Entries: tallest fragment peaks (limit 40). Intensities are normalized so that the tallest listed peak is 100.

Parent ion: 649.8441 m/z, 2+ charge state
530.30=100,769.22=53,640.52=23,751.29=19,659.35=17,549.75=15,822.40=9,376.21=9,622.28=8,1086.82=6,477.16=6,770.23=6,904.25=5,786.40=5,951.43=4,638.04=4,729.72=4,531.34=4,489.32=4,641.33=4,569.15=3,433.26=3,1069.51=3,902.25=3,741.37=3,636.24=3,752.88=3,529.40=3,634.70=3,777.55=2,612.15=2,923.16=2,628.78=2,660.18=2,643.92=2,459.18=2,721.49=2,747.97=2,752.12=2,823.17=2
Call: SIFEYEPGK(tmt) - confident
Modified residues: a TMT 6/10/11-plex tag on K9 | Calculated mass: 1297.6757 Da | Measured neutral mass: 1297.674 Da
Ion assignments:
mz,ion
376.21,y1
433.26,y2
530.30,y3
659.35,y4
822.40,y5
951.43,y6
549.75,y7(2+)
477.16,b4
769.22,b6
459.18,b4-18
622.28,b5-18
751.29,b6-18
640.52,prec-18(2+)
531.34,y3 isotope
660.18,y4 isotope
752.12,b6-18 isotope
770.23,b6 isotope

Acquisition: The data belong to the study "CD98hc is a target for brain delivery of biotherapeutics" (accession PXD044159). Sample origin: Homo sapiens. enzyme=trypsin. Instrument used: Orbitrap Fusion. Fragmentation used: CID. Fragment tolerance: 0.5 m/z.